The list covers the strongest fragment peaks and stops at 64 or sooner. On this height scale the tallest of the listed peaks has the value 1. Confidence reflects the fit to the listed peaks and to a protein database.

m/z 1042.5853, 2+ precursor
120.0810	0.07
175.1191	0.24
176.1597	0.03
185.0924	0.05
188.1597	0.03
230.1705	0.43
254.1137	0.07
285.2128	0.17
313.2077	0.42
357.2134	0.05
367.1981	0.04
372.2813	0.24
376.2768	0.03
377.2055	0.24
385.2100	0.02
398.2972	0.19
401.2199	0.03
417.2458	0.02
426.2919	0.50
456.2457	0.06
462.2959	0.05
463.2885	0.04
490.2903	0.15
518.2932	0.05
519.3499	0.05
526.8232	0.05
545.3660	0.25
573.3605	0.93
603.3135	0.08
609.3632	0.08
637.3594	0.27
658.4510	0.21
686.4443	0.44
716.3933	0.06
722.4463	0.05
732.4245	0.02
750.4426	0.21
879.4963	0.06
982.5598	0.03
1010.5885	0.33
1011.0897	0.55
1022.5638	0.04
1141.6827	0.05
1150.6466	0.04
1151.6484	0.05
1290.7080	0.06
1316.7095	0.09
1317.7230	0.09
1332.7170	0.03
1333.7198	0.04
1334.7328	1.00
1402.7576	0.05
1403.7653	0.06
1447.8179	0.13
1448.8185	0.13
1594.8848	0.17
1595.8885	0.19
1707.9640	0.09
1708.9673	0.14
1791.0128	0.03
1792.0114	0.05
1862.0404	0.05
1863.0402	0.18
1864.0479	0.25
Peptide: (tmt)-M(ox)IFIPSSIAFLTTLER
Match confidence: 99%
Mods: a TMT 6/10/11-plex tag on the N-terminus and oxidation on M1 | Backbone bonds with an ion: 10 of 15 | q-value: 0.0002 | Species: Homo sapiens | Precursor neutral mass: 2083.156 Da | Stretches of unproven order: P5-S6, S7-A9, L11-T12, L14-E15
Interpreted peaks:
120.0810  immonium F
175.1191  y_1
230.1705  tag ion
377.2055  b_1
385.2100  internal-IPSS
417.2458  y_3
426.2919  b_2-CH4SO
456.2457  internal-PSSIA
462.2959  a_2
490.2903  b_2
518.2932  y_4
573.3605  b_3-CH4SO
603.3135  internal-PSSIAF
609.3632  a_3
637.3594  b_3
686.4443  b_4-CH4SO
722.4463  a_4
732.4245  y_6
750.4426  b_4
879.4963  y_7
1010.5885  p-CH4SO²⁺
1011.0897  p-CH4SO²⁺ 13C
1141.6827  b_9-CH4SO
1150.6466  y_10
1151.6484  y_10 13C
1334.7328  y_12
1447.8179  y_13
1448.8185  y_13 13C
1594.8848  y_14
1595.8885  y_14 13C
1707.9640  y_15
1708.9673  y_15 13C

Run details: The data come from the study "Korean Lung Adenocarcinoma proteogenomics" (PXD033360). Biological source: Homo sapiens. Recorded for this sample: material: lung tissue; clinical group: never-smoker lung adenocarcinoma without EGFR or ALK alteration; extract: tryptic peptides, high-pH reversed-phase fraction, global proteome; fraction: 3. Protease used: trypsin. Recorded with HCD fragmentation (instrument: Q Exactive).